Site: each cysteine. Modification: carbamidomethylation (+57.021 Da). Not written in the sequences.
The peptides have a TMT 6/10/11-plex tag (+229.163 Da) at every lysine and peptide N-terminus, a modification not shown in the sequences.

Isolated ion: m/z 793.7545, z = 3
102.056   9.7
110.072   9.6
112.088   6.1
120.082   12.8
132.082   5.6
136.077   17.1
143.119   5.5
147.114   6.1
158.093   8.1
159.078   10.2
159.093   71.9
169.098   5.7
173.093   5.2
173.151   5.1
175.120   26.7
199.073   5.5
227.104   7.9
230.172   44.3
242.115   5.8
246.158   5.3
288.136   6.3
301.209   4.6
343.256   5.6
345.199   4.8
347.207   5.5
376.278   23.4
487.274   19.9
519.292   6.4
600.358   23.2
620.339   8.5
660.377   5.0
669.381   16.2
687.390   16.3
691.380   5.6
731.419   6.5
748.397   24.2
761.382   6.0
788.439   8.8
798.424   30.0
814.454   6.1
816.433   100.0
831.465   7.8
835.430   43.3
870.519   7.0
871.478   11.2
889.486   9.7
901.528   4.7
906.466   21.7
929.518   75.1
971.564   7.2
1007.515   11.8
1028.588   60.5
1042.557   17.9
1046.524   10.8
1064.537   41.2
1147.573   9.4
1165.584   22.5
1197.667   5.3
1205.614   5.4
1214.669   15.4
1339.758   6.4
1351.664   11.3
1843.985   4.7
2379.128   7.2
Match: DAALSELVWTGTASGATATTAR, probability 0.90
Chemical formula: C99[13C]4H168N27[15N]O36
Theoretical neutral mass: 2378.2281 Da
Precursor error: +5.7 ppm
Bond coverage: 19 of 21
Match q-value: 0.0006
Protein: Hypothetical secreted protein containing a LysM domain (H16_B2196, Q0JZ46)
Organism: Cupriavidus necator
Observed mass: 2378.242 Da
Annotated peaks: 102.056 -> Imm-E, 112.088 -> Imm-R-NH3, 158.093 -> y1-NH3, 159.078 -> TG internal, 159.093 -> Imm-W, 173.093 -> TA internal, 175.120 -> y1, 230.172 -> intact tag, 246.158 -> y2, 288.136 -> WT internal, 345.199 -> b1, 347.207 -> y3, 487.274 -> b3, 519.292 -> y5, 600.358 -> b4, 620.339 -> y6, 669.381 -> b5-H2O, 687.390 -> b5, 691.380 -> y7, 748.397 -> y8, 788.439 -> a6, 798.424 -> b6-H2O, 816.433 -> b6, 835.430 -> y9, 901.528 -> a7, 906.466 -> y10, 929.518 -> b7, 1007.515 -> y11, 1028.588 -> b8, 1046.524 -> y12-H2O, 1064.537 -> y12, 1147.573 -> y13-H2O, 1165.584 -> y13, 1214.669 -> b9, 1351.664 -> y14

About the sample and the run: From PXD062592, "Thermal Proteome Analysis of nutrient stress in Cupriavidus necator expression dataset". Sample source (organism): Cupriavidus necator H16. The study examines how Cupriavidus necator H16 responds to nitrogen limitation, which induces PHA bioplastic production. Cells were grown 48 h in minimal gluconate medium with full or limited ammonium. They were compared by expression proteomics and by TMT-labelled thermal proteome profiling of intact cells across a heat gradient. Experimental condition: strain: H16; material: cells. Enzyme used for proteolysis: trypsin. What were the spectra measured on? Q Exactive. Note that fragments of known charge are reported as if singly charged.